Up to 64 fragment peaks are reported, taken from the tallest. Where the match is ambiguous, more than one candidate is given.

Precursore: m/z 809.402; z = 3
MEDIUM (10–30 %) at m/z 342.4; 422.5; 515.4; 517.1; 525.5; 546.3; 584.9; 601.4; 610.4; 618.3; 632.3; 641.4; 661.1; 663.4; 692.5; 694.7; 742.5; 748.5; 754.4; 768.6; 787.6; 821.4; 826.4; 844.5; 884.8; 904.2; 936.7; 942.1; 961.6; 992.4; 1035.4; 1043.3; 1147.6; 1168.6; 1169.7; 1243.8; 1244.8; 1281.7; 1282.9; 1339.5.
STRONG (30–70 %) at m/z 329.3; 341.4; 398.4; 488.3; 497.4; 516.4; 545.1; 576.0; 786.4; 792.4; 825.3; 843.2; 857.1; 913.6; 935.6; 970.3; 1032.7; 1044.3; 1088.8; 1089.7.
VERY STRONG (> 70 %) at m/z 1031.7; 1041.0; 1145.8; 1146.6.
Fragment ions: y3 +PPK at 341.4, y4 +F at 488.3, y5 +I at 601.4, y6 +F at 748.5, y9 +PSV at 1031.7, y9++ at 516.4, y10 +G at 1088.8, y10++ at 545.1, y11 +G at 1145.8, y15++ at 792.4, y19++ at 992.4, y20++ +P at 1041.0, b7 at 843.2, b10 +PDL at 1168.6, b11 +L at 1281.7, b11++ at 641.4, b17++ at 913.6, b18++ +I at 970.3, b6-H2O at 754.4, b11-H2O++ at 632.3, b12-H2O++ at 661.1, y9 isotope at 1032.7, y10 isotope at 1089.7, b10 isotope at 1169.7
Ranked matches: {"E[Carbamidomethyl]C[Carbamidomethyl]PPC[Carbamidomethyl]AAPDLLGGPSVFIFPPK": "55%", "[Carbamidomethyl]-EC[Carbamidomethyl]PPC[Carbamidomethyl]AAPDLLGGPSVFIFPPK": "30%"}
Precursor neutral mass: 2425.184 Da

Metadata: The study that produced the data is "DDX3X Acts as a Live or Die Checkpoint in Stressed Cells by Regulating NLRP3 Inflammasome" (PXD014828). Organism(s): Mus musculus. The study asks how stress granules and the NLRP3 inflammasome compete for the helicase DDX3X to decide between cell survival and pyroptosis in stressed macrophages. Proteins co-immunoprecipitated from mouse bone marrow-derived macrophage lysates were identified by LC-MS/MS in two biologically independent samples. Sample details: material: bone marrow-derived macrophages; extract: antibody immunoprecipitate, in-gel trypsin/LysC digest. The proteins underwent trypsin digestion. Instrument for these spectra: Q Exactive. Fragments were measured at unit resolution, so match them within 0.5 m/z.